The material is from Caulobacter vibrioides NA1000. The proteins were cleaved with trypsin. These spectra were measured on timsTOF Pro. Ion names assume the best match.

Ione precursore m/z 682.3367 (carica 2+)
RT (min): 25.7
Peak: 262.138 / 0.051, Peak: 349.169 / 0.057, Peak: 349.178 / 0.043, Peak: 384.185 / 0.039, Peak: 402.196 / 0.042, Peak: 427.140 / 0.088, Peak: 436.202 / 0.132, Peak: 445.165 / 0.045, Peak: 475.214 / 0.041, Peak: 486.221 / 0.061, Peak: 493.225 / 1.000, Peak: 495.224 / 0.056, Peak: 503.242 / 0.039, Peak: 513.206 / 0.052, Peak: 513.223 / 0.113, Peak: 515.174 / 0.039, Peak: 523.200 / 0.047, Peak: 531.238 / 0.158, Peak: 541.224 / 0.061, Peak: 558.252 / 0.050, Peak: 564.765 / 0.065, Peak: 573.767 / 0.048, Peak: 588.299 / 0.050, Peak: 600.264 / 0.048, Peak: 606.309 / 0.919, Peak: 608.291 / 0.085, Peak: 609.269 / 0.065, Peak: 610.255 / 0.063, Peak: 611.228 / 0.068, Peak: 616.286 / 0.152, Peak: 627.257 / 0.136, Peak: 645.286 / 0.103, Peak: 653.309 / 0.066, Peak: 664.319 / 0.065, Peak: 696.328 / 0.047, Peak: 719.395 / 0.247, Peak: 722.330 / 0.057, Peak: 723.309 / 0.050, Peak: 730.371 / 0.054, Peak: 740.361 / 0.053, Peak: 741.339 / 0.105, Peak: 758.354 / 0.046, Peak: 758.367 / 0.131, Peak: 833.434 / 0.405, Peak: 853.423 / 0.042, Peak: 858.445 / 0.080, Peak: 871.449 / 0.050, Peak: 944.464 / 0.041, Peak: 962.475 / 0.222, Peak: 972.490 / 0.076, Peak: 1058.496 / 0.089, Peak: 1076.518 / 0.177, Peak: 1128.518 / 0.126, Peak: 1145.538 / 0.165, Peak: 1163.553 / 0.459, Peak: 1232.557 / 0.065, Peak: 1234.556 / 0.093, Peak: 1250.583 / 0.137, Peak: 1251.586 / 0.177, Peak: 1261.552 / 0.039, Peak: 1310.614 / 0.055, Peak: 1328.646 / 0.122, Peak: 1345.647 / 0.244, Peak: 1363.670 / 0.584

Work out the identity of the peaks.
262.138	y2
349.169	y3
436.202	y4
493.225	y5
606.309	y6
719.395	y7
833.434	y8
962.475	y9
1076.518	y10
1163.553	y11
1250.583	y12
402.196	b4
531.238	b5
645.286	b6
758.367	b7
871.449	b8
475.214	y5-H2O
588.299	y6-H2O
944.464	y9-H2O
1058.496	y10-H2O
1145.538	y11-H2O
573.767	y11-NH3++
1232.557	y12-H2O
384.185	b4-H2O
513.223	b5-H2O
740.361	b7-H2O
741.339	b7-NH3
503.242	a5
730.371	a7
1363.670	precursor
445.165	internal SNEN
1251.586	y12 M+1

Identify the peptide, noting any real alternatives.
1. LSSNENILGSSDK	confident